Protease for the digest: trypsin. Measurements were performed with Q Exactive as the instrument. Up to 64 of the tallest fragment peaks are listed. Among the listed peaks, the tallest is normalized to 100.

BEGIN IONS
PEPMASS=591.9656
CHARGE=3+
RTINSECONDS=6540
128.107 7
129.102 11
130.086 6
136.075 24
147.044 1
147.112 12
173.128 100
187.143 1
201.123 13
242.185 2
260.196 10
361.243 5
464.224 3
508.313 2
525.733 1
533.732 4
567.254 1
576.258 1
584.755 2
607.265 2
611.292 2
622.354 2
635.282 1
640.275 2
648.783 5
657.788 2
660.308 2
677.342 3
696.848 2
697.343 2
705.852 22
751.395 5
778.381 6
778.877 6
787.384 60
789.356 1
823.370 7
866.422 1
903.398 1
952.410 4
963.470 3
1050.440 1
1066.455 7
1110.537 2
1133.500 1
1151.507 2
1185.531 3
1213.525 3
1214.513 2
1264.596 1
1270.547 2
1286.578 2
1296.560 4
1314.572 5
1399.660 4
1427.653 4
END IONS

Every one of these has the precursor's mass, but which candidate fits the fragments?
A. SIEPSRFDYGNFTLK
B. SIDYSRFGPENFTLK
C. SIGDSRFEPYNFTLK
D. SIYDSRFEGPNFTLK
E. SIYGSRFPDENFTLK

E
Counting the matched b and y ions gives 7 for A, 8 for B, 7 for C, 8 for D and 13 for E.

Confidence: 0.99
Peaks accounted for:
- 129.10: y1-H2O
- 130.09: y1-NH3
- 136.08: immonium Y
- 147.11: y1
- 173.13: a2
- 201.12: b2
- 242.19: y2-H2O
- 260.20: y2
- 361.24: y3
- 464.22: internal-YGSR
- 508.31: y4
- 622.35: y5
- 677.34: y11 2+
- 696.85: y12-H2O 2+
- 697.34: y12-NH3 2+
- 705.85: y12 2+
- 751.40: y6
- 778.38: y13-H2O 2+
- 778.88: y13-NH3 2+
- 787.38: y13 2+
- 866.42: y7
- 963.47: y8
- 1110.54: y9